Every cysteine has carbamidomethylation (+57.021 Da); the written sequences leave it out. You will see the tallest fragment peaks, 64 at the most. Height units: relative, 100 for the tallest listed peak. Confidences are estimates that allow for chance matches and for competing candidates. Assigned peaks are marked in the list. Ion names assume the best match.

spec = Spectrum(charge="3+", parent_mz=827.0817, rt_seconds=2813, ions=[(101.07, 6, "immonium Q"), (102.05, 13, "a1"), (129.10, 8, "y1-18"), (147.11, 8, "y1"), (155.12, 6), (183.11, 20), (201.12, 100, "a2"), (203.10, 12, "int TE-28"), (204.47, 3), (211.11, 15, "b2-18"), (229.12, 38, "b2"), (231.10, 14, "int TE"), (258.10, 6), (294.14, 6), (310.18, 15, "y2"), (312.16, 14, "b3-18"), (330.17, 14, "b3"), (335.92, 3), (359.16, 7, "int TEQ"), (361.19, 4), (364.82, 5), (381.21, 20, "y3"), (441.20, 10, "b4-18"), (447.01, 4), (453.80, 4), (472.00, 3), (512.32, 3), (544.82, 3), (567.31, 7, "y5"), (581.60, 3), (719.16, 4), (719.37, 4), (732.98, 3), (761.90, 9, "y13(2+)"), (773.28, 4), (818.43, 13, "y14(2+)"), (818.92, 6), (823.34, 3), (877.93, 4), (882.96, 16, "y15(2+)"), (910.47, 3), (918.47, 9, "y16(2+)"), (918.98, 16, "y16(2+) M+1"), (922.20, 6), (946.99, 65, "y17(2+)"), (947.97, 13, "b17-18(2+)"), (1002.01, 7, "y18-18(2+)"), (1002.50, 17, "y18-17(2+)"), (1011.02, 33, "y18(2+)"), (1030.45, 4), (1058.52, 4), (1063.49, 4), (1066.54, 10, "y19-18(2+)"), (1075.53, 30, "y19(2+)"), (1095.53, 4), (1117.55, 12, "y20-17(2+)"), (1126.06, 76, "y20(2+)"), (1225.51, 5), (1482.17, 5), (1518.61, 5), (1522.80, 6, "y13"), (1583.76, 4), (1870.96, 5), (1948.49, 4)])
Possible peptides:
1. [Acetyl]-SVTEQGAELSNEERNLLSVAYK: 99%
Modifications: acetylation on the N-terminus
Calculated mass: 2478.2238 Da
Intensity explained: 80%
Cleavages seen: 12 of 21
From protein: 14-3-3 protein zeta/delta (YWHAZ, P63104)
Residues: 28-49
Observed mass: 2478.223 Da

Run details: Sampled organism(s): Homo sapiens. The peptides result from digestion with trypsin. Fragmentation type: HCD.